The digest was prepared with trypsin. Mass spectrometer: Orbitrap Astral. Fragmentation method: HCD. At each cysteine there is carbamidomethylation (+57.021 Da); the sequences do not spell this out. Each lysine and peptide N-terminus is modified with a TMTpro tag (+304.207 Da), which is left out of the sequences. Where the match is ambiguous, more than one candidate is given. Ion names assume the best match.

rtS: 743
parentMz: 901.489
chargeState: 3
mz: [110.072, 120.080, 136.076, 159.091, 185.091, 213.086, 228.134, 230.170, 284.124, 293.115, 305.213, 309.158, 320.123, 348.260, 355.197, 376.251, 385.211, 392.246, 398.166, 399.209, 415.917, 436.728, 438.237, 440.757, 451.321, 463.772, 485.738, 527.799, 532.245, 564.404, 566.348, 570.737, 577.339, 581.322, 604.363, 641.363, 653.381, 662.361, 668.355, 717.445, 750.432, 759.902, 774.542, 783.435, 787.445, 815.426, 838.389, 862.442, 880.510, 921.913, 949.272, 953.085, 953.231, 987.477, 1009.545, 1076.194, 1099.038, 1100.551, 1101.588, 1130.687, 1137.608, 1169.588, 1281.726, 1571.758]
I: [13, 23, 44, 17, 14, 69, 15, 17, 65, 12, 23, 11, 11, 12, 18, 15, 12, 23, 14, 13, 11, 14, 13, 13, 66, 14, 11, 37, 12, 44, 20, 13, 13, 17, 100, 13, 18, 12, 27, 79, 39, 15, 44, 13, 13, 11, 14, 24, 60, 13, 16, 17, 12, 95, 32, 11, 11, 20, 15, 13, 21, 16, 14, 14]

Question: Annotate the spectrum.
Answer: y1 +K at 451.321 | y2 +L at 564.404 | y4 +PL at 774.542 | y12^2 at 783.435 | b1 +A at 376.251 | b3 +ID at 604.363 | b4 +I at 717.445 | b5 +Y at 880.510 | b6 +E at 1009.545 | b7 +Q at 1137.608 | a1 at 348.260 | imm. Y at 136.076 | cleaved tag at 305.213

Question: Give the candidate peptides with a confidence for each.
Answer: AIDIYEQVGTNAM(+15.99)DSPLLK (99%)

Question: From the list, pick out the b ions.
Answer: b1, b3, b4, b5, b6 and b7.